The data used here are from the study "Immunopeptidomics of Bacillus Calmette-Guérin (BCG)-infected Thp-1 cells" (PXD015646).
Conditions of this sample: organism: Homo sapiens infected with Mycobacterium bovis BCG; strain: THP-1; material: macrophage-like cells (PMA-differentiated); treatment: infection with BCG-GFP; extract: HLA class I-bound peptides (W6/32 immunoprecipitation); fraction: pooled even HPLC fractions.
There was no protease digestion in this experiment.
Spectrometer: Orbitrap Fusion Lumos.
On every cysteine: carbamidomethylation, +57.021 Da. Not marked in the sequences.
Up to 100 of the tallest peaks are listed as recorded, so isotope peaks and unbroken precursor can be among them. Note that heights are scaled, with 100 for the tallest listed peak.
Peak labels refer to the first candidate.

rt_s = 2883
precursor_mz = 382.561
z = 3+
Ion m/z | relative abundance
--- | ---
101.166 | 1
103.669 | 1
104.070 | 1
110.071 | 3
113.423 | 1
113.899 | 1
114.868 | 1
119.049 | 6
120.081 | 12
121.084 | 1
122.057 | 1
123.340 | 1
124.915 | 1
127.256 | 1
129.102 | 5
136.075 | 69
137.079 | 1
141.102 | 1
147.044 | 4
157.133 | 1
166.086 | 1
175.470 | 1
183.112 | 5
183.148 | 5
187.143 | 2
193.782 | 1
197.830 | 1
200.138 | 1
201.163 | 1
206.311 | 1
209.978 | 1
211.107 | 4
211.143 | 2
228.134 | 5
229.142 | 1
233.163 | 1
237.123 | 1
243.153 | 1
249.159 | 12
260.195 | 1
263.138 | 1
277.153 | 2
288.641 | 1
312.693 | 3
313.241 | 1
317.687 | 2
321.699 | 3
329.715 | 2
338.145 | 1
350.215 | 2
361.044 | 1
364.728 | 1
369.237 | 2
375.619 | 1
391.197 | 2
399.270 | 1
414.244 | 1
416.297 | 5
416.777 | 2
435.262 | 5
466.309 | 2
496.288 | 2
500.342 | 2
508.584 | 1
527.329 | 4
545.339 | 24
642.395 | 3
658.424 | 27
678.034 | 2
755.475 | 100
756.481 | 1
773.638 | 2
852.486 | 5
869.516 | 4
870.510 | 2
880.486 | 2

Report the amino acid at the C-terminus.
Leucine or isoleucine, L/I.

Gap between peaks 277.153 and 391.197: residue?
Taking the difference yields 114.044, in agreement with asparagine (N), residue mass 114.043.

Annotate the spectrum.
260.195 y2, 416.297 y3, 545.339 y4, 658.424 y5, 329.715 y5²⁺, 755.475 y6, 869.516 y7, 435.262 y7²⁺, 277.153 b2, 391.197 b3, 399.270 y3-NH3, 200.138 y3-NH3²⁺, 527.329 y4-H2O, 369.237 y6-H2O²⁺, 852.486 y7-NH3, 249.159 a2, 183.148 internal PL-CO, 211.143 internal PL, 228.134 internal LN, 414.244 internal ERK, 496.288 internal PLER, 136.075 Y immonium, 137.079 Y immonium isotope, 756.481 y6 isotope

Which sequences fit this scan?
YLNPLERKL - 99%

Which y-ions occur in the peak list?
y2, y3, y4, y5, y6 and y7.

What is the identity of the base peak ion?
The annotation at m/z 755.475 is y6, which stands for the last 6 residues (PLERKL), charge 1+.